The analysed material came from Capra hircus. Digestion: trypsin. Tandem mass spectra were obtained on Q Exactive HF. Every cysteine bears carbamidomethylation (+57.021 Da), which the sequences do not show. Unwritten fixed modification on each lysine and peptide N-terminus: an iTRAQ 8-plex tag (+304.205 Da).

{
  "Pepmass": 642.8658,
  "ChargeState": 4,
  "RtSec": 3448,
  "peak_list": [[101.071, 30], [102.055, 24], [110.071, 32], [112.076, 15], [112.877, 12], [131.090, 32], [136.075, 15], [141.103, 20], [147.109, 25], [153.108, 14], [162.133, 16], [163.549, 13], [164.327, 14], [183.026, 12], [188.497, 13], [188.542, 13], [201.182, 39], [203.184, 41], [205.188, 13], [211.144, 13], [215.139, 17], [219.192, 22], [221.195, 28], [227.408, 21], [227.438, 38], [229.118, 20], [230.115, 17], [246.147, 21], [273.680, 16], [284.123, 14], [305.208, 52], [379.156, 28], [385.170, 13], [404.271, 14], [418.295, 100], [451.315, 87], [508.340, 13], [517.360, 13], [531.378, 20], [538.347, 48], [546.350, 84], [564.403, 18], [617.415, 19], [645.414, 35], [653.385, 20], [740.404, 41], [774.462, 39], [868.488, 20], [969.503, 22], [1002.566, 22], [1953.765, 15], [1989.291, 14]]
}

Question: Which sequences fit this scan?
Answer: LQVELDNVTGLLTQSDSK - 0.99

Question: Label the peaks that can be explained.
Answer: y1 +K = 451.315 | y2 +S = 538.347 | y4 +SD = 740.404 | y6 +TQ = 969.503 | b1 +L = 418.295 | b2 +Q = 546.350 | b3 +V = 645.414 | b4 +E = 774.462 | b6 +LD = 1002.566 | a3 = 617.415 | Q immonium = 101.071 | E immonium = 102.055 | whole tag = 305.208

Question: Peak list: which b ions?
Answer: b1, b2, b3, b4 and b6.

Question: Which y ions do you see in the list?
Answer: y1, y2, y4 and y6.

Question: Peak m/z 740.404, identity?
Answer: The m/z 740.404 peak is y4, meaning the last 4 residues (SDSK), charge 1+.

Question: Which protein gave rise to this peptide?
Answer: Myosin-9 (A0A8C2N6Z5), residues 1365 to 1382 (shared; other genes: 6).